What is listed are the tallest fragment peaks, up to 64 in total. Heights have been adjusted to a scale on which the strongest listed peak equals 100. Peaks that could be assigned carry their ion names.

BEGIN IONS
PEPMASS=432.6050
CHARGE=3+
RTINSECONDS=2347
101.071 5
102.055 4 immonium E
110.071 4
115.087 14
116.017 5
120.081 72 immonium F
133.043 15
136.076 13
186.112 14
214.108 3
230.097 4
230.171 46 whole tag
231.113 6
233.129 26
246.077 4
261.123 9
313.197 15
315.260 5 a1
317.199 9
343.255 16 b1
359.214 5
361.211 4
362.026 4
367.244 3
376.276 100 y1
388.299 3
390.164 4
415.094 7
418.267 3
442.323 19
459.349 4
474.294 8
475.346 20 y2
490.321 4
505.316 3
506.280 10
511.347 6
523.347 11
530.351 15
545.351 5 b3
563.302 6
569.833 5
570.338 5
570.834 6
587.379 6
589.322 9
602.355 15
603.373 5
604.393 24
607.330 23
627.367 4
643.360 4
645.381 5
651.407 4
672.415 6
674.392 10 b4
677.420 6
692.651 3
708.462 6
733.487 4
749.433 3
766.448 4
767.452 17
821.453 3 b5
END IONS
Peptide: (tmt)-LTTEFVK(tmt) (95%)
Modifications: a TMT 6/10/11-plex tag on the N-terminus and a TMT 6/10/11-plex tag on K7
Bond coverage: 5 of 6
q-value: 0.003
Observed mass: 1294.793 Da

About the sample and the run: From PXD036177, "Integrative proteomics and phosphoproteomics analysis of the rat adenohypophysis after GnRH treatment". The sample was taken from Rattus norvegicus. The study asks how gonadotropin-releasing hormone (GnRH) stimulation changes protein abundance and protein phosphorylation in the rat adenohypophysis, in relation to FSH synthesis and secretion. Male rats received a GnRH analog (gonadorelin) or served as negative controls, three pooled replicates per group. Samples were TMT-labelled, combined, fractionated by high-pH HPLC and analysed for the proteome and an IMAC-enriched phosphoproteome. Sample conditions: material: adenohypophysis; multiplexed conditions: negative control and GnRH (gonadorelin) treated. Enzymatic digestion was performed using trypsin. Setup: Q Exactive HF, HCD.